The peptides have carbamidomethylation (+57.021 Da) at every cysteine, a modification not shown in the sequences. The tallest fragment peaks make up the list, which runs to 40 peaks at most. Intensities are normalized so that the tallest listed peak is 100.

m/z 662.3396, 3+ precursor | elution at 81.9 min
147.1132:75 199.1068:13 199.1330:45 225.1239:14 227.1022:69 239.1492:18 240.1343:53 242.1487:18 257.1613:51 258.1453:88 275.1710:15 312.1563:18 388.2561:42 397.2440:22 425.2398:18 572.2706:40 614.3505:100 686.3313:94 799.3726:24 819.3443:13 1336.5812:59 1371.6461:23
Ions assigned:
- 147.1132: y1
- 257.1613: y2-H2O
- 258.1453: y2-NH3
- 275.1710: y2
- 388.2561: y3
Putative peptide: EVQVNVTAIEEAQADLQK - 0.30

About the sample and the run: Proteins were proteolysed with trypsin. Fragmentation technique: HCD.